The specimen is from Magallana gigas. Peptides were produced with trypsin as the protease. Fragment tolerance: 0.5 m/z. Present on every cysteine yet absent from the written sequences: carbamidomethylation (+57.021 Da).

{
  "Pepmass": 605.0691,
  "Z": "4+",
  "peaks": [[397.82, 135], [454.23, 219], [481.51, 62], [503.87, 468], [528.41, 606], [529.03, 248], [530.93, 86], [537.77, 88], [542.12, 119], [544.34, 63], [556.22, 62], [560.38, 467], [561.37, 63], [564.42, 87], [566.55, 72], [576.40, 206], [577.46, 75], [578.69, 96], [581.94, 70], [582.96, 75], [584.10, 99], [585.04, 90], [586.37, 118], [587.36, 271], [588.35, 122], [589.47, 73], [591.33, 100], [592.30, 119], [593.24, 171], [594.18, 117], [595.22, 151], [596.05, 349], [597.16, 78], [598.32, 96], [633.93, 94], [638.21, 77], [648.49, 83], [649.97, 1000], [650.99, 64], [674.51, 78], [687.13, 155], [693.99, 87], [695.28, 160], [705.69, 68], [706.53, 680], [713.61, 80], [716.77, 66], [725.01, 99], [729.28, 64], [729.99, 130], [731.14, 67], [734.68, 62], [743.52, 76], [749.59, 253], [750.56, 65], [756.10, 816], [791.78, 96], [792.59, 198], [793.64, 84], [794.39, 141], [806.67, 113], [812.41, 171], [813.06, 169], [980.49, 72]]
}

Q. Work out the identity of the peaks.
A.
y10++	576.40
y11++	649.97
y12++	706.53
y13++	756.10
y14++	812.41
b7	638.21
b8	695.28
b9	794.39
b9++	397.82
b11++	503.87
b12++	560.38
b13++	633.93
b10++ or a5	454.23

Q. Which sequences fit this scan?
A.
1. HAEGSGVGVIVLFPEHGISEVQR (98%)

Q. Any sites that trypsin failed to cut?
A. It has none.

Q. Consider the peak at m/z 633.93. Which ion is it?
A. The peak at m/z 633.93 comes from b13++, that is, the first 13 residues (HAEGSGVGVIVLF), charge 2+.

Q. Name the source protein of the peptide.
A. Threonine synthase-like 1 (CGI_10009616, K1PRV2), residues 551 to 573 (not unique: other genes encoding it, 3).

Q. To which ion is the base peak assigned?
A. The peak at m/z 649.97 is assigned to y11++, which represents the last 11 residues (FPEHGISEVQR), charge 2+.